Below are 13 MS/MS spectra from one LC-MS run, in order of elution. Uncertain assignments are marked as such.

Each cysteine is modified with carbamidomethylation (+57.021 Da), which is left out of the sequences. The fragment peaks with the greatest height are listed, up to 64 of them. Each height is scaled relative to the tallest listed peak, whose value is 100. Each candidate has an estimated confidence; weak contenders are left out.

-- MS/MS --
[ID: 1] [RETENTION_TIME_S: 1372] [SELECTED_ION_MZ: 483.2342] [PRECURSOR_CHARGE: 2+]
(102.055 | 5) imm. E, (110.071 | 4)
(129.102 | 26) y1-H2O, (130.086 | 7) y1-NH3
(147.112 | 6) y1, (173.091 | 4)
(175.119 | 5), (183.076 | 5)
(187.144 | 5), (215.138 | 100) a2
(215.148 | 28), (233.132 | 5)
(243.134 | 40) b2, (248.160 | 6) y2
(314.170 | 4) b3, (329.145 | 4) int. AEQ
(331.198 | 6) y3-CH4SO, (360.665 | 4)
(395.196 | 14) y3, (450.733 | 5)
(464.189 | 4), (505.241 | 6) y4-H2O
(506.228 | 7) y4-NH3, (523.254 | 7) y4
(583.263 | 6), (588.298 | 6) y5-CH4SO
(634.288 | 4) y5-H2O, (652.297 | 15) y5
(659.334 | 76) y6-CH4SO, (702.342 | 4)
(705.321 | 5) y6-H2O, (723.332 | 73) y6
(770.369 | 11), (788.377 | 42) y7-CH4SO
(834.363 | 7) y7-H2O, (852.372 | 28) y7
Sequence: IEAEQM(ox)TK (secure)
Residues whose order the peaks leave open: none

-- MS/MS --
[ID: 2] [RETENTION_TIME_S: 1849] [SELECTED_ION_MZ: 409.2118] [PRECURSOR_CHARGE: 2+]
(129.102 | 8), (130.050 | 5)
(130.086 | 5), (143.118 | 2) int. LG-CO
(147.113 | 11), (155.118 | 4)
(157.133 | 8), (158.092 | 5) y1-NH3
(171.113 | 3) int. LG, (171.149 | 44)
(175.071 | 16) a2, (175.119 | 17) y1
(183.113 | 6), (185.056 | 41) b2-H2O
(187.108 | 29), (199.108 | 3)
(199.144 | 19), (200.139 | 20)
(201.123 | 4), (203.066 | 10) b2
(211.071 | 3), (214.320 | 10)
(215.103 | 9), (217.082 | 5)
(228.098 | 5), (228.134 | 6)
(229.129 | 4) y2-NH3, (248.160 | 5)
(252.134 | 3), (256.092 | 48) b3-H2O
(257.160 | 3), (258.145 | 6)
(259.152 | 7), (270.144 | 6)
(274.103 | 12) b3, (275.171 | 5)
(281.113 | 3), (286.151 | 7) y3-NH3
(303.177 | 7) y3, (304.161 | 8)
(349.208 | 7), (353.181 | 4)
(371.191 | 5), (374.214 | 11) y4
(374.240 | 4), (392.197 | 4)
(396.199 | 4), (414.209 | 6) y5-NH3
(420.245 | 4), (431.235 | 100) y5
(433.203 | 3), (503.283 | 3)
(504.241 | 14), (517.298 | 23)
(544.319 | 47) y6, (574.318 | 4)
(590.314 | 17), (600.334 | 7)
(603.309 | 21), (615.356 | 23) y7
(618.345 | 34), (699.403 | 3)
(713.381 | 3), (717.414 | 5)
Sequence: DSALGAGAR (probable)
Residues whose order the peaks leave open: D1-S2, G7-A8

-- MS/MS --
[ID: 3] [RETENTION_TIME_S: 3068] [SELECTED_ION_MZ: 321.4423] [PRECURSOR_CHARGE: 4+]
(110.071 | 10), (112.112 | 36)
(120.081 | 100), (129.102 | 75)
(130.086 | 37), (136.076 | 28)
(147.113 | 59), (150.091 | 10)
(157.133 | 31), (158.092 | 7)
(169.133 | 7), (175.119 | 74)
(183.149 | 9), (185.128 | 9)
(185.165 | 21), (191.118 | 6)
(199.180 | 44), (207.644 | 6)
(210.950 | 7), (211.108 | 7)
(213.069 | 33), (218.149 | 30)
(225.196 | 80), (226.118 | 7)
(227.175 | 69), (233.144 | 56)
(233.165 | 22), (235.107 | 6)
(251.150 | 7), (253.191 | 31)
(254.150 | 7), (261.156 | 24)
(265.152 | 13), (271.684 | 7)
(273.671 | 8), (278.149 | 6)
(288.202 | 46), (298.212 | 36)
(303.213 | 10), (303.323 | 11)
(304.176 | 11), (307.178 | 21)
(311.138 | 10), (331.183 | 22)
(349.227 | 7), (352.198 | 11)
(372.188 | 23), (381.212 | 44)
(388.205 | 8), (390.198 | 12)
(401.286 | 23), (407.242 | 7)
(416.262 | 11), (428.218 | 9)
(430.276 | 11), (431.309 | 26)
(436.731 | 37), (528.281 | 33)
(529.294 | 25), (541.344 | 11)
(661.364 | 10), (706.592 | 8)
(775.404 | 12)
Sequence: none found

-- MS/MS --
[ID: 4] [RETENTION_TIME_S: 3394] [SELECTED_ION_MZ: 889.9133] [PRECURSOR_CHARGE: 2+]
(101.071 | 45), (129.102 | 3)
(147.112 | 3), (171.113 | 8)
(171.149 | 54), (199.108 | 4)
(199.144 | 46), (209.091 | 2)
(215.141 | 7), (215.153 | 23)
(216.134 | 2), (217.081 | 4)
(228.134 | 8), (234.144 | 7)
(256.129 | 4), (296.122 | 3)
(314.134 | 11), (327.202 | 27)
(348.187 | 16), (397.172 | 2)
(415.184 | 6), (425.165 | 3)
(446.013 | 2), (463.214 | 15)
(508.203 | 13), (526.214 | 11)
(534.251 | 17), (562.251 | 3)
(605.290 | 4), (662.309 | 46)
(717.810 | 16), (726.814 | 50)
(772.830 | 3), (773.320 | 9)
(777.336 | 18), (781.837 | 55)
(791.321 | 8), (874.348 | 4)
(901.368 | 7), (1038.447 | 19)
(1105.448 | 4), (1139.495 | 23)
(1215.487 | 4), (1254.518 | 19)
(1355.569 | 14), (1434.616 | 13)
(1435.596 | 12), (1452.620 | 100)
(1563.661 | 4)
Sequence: unassigned

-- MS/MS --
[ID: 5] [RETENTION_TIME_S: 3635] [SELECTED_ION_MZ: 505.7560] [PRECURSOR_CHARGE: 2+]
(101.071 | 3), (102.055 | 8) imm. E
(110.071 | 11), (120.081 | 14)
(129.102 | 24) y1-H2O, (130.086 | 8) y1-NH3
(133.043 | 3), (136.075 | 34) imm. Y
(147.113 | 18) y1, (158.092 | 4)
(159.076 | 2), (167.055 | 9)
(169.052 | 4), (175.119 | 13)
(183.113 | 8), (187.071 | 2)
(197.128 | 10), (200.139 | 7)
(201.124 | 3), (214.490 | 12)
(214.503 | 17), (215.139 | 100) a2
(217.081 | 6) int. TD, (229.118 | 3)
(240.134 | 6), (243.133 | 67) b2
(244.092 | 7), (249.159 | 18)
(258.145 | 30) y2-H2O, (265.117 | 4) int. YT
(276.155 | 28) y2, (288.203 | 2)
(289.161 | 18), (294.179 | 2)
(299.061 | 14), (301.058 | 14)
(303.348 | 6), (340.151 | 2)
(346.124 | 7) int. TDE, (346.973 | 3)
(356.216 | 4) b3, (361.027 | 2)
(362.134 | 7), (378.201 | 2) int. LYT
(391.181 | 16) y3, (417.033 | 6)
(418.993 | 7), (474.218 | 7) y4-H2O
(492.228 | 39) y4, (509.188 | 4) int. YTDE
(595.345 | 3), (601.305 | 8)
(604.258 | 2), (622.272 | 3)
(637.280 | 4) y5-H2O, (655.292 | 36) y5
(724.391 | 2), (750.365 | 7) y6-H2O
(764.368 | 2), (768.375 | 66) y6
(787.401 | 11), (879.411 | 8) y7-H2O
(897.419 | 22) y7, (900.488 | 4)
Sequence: LELYTDEK (secure)
Residues whose order the peaks leave open: none

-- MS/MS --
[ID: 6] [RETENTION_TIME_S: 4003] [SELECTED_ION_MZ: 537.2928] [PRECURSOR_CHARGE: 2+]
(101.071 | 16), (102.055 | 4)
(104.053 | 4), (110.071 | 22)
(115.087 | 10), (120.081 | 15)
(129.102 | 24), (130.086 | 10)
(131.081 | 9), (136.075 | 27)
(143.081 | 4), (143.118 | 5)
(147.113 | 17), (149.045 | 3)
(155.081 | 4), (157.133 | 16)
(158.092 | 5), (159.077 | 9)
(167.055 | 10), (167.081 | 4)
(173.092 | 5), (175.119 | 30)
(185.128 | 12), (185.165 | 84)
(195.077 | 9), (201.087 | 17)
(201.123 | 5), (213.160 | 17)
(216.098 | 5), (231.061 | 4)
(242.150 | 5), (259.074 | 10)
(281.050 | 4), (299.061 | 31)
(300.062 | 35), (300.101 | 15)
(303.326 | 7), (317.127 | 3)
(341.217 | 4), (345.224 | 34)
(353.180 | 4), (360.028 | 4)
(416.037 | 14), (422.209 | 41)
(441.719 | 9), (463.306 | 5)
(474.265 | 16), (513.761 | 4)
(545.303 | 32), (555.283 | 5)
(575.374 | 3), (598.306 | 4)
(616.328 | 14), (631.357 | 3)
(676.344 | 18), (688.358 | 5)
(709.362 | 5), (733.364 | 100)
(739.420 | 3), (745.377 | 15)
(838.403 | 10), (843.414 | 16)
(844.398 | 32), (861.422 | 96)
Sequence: no peptide assigned

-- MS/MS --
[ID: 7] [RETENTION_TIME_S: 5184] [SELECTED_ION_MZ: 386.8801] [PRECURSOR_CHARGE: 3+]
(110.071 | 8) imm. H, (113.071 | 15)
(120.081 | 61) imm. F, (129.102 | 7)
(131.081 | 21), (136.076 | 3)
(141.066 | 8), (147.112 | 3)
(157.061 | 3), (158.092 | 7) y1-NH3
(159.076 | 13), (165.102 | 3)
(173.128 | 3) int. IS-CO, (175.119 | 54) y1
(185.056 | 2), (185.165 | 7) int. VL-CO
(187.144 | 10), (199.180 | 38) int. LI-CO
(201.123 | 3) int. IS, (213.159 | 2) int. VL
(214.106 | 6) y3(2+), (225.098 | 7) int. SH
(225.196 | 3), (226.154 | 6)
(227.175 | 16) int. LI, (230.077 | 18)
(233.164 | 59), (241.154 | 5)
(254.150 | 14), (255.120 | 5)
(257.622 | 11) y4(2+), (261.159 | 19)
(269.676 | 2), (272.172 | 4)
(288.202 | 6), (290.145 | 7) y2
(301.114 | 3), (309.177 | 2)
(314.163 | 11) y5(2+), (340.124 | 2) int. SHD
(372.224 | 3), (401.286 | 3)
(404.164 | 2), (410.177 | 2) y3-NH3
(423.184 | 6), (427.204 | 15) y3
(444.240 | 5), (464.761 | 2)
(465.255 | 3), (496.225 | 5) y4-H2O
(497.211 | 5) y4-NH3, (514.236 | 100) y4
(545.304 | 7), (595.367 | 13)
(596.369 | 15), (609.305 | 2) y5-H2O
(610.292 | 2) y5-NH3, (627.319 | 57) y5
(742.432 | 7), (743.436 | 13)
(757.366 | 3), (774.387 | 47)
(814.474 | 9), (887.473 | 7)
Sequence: TAFVLISHDR (favoured) / TAVFLISHDR (outside chance)
The peaks leave doubt about the order of one residue pair.

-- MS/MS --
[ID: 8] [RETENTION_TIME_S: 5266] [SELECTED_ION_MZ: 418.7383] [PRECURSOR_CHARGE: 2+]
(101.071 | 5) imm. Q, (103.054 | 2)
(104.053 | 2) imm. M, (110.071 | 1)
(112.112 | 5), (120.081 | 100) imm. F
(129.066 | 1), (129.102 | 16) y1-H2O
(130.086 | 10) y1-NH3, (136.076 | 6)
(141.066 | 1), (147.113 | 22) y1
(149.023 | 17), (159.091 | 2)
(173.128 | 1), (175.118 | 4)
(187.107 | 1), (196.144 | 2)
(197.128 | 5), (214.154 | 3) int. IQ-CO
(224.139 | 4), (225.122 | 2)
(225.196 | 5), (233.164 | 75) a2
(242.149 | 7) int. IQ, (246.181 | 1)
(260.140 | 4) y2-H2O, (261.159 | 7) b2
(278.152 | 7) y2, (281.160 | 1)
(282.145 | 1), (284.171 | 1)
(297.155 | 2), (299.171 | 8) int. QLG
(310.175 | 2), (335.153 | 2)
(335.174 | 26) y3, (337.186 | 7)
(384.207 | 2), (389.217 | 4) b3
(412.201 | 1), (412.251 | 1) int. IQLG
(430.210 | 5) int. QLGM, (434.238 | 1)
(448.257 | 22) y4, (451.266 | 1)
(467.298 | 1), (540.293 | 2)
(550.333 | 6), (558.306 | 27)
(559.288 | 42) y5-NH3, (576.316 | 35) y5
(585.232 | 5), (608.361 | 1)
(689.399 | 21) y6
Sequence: FIQLGMK (probable)
Residues whose order the peaks leave open: none

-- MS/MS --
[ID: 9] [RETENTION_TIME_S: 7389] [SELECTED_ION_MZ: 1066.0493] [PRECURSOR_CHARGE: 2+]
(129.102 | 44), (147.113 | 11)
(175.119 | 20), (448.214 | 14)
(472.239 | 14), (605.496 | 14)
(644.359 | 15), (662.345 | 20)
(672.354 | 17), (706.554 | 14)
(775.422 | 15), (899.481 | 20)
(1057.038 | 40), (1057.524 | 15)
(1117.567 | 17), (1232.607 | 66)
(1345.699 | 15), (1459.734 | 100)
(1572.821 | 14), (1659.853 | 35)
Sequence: no peptide assigned

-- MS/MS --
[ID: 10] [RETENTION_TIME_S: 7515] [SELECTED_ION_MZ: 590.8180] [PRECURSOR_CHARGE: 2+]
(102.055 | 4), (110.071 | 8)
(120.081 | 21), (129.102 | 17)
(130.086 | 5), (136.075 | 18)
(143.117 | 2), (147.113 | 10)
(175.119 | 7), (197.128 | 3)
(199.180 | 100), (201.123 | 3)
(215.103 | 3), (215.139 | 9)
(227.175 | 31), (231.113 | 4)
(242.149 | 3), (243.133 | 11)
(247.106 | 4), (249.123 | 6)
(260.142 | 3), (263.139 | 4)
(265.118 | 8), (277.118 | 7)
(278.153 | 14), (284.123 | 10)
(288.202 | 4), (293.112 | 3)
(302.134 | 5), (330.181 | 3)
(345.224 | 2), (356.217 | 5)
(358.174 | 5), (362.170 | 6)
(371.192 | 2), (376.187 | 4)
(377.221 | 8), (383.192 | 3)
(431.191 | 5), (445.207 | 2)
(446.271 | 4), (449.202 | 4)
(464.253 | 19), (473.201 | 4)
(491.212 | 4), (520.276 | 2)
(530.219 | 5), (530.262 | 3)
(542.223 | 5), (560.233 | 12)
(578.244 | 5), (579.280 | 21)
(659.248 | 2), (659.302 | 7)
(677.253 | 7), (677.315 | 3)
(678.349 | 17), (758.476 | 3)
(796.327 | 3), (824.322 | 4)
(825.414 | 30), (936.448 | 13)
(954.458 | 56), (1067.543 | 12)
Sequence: no peptide assigned

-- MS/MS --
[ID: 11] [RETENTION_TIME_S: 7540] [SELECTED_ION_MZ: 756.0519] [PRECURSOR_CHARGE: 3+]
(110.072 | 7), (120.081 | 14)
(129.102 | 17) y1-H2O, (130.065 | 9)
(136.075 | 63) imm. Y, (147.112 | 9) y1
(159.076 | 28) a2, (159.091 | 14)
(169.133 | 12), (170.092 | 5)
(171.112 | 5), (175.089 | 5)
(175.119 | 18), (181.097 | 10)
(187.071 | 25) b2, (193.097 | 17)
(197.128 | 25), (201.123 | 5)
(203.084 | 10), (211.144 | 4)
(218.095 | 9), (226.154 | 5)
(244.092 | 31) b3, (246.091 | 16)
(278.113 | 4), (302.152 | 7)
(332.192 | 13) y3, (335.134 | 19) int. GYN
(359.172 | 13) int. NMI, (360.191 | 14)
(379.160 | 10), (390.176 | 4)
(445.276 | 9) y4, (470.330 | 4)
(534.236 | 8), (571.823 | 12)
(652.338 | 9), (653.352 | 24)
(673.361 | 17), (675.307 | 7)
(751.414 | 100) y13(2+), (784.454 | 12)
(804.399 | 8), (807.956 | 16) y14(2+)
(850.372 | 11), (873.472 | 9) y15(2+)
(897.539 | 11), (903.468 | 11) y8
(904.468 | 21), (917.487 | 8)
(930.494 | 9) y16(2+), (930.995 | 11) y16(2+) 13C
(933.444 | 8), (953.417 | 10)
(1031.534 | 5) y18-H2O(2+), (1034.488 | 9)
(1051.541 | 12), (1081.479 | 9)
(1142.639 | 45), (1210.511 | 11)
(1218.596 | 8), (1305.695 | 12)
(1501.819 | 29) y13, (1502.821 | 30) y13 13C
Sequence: DAGYNMIPIYPKEDTILGQK (secure)
Residues whose order the peaks leave open: D1-A2, P8-K12, E13-I16, G18-Q19

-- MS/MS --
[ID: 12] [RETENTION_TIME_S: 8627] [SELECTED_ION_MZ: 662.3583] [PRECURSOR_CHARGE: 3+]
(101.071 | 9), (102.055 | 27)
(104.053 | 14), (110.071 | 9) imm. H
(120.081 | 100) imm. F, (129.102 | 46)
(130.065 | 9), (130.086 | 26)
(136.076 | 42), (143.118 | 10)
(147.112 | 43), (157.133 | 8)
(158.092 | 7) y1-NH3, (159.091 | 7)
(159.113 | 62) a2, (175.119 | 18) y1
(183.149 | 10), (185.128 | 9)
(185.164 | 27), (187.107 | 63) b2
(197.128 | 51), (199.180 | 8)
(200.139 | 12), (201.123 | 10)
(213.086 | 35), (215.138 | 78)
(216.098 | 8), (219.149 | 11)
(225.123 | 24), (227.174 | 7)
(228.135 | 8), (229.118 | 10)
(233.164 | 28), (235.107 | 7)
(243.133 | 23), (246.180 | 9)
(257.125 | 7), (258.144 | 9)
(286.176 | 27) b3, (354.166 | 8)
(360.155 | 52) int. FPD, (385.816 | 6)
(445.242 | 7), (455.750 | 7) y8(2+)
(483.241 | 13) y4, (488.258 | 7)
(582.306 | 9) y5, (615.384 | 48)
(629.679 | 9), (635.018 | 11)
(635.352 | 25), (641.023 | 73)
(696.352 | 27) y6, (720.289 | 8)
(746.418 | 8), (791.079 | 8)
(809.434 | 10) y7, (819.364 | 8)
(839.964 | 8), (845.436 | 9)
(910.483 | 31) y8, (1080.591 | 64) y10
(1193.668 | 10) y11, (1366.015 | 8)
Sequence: SVVFPDFIGLTINVHNGR (secure)
Residues whose order the peaks leave open: S1-V2, F4-F7, G9-L10, H15-G17

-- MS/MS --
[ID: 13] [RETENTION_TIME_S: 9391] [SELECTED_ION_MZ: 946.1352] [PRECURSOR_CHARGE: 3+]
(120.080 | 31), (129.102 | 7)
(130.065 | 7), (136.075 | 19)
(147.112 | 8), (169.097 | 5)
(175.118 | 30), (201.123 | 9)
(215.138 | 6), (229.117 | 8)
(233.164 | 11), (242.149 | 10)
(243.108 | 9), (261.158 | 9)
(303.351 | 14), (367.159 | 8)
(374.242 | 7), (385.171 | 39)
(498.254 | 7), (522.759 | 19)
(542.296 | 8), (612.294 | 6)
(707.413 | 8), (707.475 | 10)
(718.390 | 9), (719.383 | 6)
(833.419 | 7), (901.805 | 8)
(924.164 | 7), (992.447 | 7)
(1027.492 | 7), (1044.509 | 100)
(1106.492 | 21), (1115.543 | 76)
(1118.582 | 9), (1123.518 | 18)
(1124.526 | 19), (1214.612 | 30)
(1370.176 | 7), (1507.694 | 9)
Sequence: unidentified

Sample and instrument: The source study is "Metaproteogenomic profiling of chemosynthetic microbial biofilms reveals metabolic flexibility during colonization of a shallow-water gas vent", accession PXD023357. Recorded for this sample: organism: microbial mat metagenome (Epsilon- and Gammaproteobacteria); material: filamentous microbial biofilm; setting: shallow-water marine gas vent, about 3 m depth; extract: total protein, Laemmli buffer and urea, in-gel trypsin digest; method: label-free nanoLC-MS/MS, C18, Q Exactive HF, data-dependent acquisition. Cleaved with trypsin.